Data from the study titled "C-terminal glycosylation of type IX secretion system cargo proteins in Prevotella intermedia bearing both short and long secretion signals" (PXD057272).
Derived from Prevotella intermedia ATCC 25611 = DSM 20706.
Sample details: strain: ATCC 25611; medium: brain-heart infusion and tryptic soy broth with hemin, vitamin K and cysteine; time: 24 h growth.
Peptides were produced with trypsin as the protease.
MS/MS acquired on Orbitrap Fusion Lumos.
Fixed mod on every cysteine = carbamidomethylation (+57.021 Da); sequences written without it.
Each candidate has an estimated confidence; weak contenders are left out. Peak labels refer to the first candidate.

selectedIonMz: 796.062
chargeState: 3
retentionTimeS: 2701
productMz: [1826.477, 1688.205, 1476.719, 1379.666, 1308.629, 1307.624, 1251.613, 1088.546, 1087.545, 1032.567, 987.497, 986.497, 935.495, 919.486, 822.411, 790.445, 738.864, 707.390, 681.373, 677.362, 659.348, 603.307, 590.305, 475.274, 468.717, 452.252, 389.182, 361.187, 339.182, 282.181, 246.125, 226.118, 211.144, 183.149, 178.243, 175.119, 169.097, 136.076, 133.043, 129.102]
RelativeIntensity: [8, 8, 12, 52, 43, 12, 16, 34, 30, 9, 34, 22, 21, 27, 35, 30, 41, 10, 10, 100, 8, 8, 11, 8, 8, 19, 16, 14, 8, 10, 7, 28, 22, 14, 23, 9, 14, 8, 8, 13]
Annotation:
| m/z | ion |
|---|---|
| 452.25 | y4 |
| 677.36 | y6 +PQ |
| 339.18 | y6²⁺ |
| 790.45 | y7 +I |
| 919.49 | y8 +E |
| 1032.57 | y9 +L |
| 707.39 | b7 |
| 822.41 | b8 +D |
| 935.50 | b9 +L |
| 659.35 | y6-H2O |
| 246.13 | b5-H2O²⁺ |
| 590.31 | b6-H2O |
| 129.10 | a2 |
| 133.04 | imm C(cam) |
Suggested sequence: GVHQSVVDLSDGCLEIPQFGTK
Estimated probability: 90%
PTMs: only the fixed ones | Precursor neutral mass: 2385.164 Da